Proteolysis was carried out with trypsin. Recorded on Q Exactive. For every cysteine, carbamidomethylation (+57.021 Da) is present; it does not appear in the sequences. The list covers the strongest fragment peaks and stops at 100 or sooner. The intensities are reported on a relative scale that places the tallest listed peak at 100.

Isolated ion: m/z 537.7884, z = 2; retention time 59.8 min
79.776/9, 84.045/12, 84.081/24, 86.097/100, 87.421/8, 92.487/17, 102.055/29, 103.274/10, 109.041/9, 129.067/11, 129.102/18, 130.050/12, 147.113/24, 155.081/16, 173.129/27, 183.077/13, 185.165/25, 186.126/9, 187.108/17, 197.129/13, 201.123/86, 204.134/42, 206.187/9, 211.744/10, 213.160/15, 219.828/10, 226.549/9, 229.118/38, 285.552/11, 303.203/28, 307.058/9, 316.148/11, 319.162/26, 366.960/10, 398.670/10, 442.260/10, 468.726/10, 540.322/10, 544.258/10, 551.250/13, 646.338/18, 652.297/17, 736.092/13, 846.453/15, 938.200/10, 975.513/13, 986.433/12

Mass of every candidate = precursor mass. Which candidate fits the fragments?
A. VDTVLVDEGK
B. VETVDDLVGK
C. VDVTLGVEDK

The answer is B. Matches among the b and y ions: 4 for A, 7 for B and 2 for C.

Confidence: secure
Peak labels: immonium E-H2O 84.045, immonium K-NH3 84.081, immonium L/I 86.097, immonium E 102.055, y1-H2O+ 129.102, y1+ 147.113, internal-LV-CO 185.165, y2-H2O+ 186.126, y2-NH3+ 187.108, a2+ 201.123, y2+ 204.134, internal-LV 213.160, b2+ 229.118, y3+ 303.203, internal-TVD 316.148, b5+ 544.258, y6+ 646.338, y8+ 846.453